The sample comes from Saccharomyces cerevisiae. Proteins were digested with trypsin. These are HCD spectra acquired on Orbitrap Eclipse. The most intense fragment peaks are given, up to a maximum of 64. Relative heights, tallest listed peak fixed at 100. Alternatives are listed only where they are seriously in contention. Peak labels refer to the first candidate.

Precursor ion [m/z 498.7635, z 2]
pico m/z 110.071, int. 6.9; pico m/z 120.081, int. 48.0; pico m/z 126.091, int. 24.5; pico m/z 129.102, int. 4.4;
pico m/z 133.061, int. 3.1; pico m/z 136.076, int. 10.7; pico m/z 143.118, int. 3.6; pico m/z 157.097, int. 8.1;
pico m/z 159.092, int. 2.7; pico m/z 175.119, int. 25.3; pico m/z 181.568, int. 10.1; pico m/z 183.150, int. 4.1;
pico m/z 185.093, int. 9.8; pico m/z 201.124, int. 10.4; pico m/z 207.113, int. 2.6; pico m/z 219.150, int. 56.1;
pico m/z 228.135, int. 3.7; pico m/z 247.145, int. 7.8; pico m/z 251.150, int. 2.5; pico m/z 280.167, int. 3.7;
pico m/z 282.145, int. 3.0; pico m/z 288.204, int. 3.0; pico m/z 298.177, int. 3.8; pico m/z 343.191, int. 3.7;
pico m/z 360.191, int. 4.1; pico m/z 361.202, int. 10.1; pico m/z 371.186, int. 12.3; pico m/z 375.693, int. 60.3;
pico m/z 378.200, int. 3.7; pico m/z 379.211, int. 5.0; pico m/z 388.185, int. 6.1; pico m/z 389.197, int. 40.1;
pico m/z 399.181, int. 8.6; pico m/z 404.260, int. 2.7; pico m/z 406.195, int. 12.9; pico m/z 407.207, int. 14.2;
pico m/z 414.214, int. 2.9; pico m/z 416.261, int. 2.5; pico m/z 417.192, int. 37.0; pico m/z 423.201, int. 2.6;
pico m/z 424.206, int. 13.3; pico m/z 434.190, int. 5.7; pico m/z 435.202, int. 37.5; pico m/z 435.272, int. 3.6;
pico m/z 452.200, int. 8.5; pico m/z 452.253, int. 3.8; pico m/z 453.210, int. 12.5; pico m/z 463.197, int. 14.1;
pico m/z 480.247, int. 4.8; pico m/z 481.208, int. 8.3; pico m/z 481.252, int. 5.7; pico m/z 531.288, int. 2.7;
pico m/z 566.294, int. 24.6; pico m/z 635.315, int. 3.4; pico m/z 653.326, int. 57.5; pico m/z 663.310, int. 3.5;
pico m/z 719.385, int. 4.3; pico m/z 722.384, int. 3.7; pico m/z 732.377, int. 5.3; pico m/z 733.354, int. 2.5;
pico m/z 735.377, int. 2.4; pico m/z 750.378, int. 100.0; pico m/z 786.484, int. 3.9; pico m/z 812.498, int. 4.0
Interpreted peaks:
ion	m/z
immonium F	120.081
immonium Y	136.076
int. PS-CO	157.097
y1	175.119
int. PS	185.093
int. SL	201.124
a2	219.150
b2	247.145
int. PSL-H2O	280.167
int. PSL	298.177
y6^2	375.693
y3-H2O	435.202
y3	453.210
y4	566.294
y5-H2O	635.315
y5	653.326
y6-NH3	733.354
y6	750.378
Assignment: FVPSLYDR (0.98)
PTMs: none
Chemical formula: C47H69N11O13
Calculated mass: 995.5076 Da
Precursor error: +4.8 ppm
Matched intensity: 59%
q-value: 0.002